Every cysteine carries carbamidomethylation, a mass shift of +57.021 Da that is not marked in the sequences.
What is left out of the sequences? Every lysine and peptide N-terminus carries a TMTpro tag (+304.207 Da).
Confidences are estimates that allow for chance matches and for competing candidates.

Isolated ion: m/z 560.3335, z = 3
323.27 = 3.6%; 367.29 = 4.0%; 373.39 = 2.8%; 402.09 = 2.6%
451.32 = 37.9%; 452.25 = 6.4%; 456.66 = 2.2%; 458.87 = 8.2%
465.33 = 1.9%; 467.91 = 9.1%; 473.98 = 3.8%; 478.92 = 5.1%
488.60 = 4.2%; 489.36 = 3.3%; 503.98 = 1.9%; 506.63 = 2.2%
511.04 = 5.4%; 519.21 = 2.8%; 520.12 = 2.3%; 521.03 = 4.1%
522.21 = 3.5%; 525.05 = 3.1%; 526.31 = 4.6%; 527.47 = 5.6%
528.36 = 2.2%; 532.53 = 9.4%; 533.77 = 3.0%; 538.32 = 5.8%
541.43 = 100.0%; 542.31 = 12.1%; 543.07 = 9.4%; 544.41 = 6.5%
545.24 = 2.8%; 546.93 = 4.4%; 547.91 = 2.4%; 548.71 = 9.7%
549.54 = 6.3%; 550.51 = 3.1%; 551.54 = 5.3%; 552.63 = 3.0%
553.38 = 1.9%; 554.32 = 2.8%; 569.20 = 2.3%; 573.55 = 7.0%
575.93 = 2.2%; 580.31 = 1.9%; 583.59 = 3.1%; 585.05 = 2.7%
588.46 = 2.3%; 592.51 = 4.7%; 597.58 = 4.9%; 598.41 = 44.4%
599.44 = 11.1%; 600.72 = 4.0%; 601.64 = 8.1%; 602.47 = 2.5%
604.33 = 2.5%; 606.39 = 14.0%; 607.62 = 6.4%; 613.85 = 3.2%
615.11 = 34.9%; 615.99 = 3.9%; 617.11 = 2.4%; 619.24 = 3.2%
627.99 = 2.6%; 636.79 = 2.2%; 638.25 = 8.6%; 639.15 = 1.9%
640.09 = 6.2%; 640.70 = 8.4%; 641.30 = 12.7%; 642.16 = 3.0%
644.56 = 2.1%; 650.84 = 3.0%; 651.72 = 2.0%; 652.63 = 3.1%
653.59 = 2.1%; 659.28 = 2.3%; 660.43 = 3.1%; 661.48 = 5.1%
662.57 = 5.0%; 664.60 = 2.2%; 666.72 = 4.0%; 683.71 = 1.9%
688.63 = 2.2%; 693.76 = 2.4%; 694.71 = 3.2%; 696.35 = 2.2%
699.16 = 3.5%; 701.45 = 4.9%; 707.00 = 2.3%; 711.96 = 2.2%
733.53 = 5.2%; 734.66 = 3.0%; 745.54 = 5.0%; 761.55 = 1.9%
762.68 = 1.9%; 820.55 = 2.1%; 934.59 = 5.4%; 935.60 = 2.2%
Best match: MILASNFFK
Confidence: 99%
Alternative assignments: none close
Mods: only the fixed ones
Molecular formula: C67[13C]14H129N13[15N]4O18S
Matched intensity: 46%
Cleavages seen: 5 of 8
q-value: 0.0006
Protein: Cytosolic 10-formyltetrahydrofolate dehydrogenase (ALDH1L1, O75891)
Location: 299-307
Taxon: Homo sapiens
Measured neutral mass: 1677.979 Da
Fragment ions:
b7++	541.43
y2	598.41
y1	451.32
b8++	615.11
y2 iso1	599.44
b7-H2O++	532.53
b6++	467.91
b6-H2O++	458.87
y1 iso1	452.25
b6	934.59
b4	733.53
y3	745.54
b4 iso1	734.66
b6 iso1	935.60
b5	820.55

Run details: The origin of the sample is Homo sapiens. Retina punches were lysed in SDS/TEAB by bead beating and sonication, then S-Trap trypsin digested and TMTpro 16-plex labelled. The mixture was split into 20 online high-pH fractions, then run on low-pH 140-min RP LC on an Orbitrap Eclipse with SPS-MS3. Sample conditions: material: retina (macular punch inferior to fovea); mixed in multiplex: post-mortem interval 12 h and 18 h, 7 donors; fraction: high pH fraction 50% acetonitrile. Proteolysis was carried out with trypsin. Run on Orbitrap Eclipse, fragmented with CID. Fragment tolerance: 0.5 m/z.